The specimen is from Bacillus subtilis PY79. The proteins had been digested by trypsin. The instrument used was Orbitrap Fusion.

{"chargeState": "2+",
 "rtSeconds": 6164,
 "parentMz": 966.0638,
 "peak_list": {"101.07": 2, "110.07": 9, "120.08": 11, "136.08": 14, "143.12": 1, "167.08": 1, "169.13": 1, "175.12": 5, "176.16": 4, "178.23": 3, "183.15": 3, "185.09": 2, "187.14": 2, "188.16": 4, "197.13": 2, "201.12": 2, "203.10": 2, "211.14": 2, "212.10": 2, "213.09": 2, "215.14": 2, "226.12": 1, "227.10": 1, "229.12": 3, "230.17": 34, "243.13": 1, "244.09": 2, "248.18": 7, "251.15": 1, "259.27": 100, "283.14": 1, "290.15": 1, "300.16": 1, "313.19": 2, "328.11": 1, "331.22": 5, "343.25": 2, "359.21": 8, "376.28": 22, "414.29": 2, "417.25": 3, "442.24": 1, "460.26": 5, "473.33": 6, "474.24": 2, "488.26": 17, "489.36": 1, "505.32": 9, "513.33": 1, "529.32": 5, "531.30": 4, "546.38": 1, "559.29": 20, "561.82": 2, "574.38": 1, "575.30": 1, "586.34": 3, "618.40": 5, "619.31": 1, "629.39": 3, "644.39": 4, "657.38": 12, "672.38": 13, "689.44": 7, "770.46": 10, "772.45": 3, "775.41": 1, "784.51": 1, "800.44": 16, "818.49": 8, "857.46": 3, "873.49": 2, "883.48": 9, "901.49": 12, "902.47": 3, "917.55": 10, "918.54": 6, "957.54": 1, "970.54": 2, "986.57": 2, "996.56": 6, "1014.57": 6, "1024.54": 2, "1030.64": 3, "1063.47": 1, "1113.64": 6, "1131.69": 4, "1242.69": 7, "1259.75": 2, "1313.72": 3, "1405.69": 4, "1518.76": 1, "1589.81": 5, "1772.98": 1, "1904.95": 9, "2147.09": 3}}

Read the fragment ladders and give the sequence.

Precursor: m/z 966.0638; charge: 2+; neutral mass: 1930.113 Da.

Beginning at water plus a proton (19.018), read the y ions from the C-terminus:
y1 376.28: +357.26 = K(+229.16)
y2 505.32: +129.04 = E
y3 618.40: +113.08 = L/I
y4 689.44: +71.04 = A
y5 818.49: +129.05 = E
y6 917.55: +99.06 = V
y7 1030.64: +113.09 = L/I
y8 1131.69: +101.05 = T
y9 1259.75: +128.06 = Q
MH+ exceeds the last y ion by 671.37, corresponding to an unresolved gap

Stepping through the b ions from the N-terminus, beginning from a proton (1.007):
b1 359.21: +358.20 = E with the terminal +229.16
b2 488.26: +129.05 = E
b3 559.29: +71.03 = A
b4 672.38: +113.09 = L/I
b5 800.44: +128.06 = Q
b6 901.49: +101.05 = T
b7 1014.57: +113.08 = L/I
b8 1113.64: +99.07 = V
b9 1242.69: +129.05 = E
b10 1313.72: +71.03 = A
Gap from the last b ion to MH+ - H2O: 599.39 = an unresolved gap

The sequence assigned to this spectrum is [TMT6plex]-EEALQTIVEAIEK[TMT6plex], and its computed mass is 1930.103 Da. Telling L from I takes more than these masses.

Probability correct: 99%
Peak assignments:
imm. Q: 101.07
cleaved tag: 230.17
int VEA: 300.16
int ALQ: 313.19
a1: 331.22
b1: 359.21
y1: 376.28
a2: 460.26
b2: 488.26
y2: 505.32
a3: 531.30
b3: 559.29
y3: 618.40
a4: 644.39
b4: 672.38
y4: 689.44
b5: 800.44
y5: 818.49
a6: 873.49
b6-H2O: 883.48
b6: 901.49
y6: 917.55
prec-NH3^2+: 957.54
a7: 986.57
b7-H2O: 996.56
b7: 1014.57
y7: 1030.64
b8: 1113.64
y8: 1131.69
b9: 1242.69
y9: 1259.75
b10: 1313.72